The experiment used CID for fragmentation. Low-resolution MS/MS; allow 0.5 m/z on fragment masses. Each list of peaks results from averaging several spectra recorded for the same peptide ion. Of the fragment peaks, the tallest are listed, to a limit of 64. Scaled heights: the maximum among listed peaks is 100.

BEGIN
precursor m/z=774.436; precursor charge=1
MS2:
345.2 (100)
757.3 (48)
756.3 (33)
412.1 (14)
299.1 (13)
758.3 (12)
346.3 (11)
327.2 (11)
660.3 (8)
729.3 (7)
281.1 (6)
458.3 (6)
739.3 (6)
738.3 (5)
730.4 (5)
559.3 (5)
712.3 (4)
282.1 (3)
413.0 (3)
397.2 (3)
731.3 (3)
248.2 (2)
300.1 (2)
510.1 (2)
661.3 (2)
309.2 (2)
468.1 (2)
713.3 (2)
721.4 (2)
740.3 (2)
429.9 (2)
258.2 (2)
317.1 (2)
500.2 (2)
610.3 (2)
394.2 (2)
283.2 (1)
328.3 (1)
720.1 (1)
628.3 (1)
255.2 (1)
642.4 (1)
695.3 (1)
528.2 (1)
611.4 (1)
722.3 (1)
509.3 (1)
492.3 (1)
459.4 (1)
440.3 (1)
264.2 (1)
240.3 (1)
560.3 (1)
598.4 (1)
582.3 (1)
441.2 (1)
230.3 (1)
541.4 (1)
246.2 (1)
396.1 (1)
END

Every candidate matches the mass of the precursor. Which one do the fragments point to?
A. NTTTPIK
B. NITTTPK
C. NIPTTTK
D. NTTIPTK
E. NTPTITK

It is D, NTTIPTK. b and y ions matched: 5 for A, 4 for B, 3 for C, 8 for D and 4 for E.

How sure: very high
Annotation:
* 345.2 = y(3)
* 757.3 = precursor-NH3
* 756.3 = precursor-H2O
* 412.1 = b(4)-H2O
* 299.1 = b(3)-H2O
* 327.2 = y(3)-H2O
* 458.3 = y(4)
* 559.3 = y(5)
* 413.0 = b(4)-H2O M+1
* 459.4 = y(4) M+1
* 560.3 = y(5) M+1